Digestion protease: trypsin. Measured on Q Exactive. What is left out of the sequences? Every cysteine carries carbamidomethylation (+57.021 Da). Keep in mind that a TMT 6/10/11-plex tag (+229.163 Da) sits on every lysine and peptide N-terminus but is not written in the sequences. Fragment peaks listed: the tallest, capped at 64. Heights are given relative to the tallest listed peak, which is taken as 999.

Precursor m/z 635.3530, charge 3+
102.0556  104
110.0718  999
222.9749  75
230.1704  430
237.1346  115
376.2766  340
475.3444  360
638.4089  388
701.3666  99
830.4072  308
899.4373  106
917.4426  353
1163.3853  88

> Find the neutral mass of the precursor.
(m/z − 1.00728) × 3 = 1903.037 Da.

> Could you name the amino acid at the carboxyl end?
K (lysine).

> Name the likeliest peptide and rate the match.
VNEEESLVHYVK
Probability: 99%

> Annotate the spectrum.
- 376.2766: y1 +K
- 475.3444: y2 +V
- 638.4089: y3 +Y
- 701.3666: b4
- 830.4072: b5 +E
- 917.4426: b6 +S
- 899.4373: b6-H2O
- 237.1346: int(VH)
- 102.0556: immonium E
- 110.0718: immonium H
- 230.1704: cleaved tag

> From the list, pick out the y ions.
y1, y2 and y3.

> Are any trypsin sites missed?
No site was missed.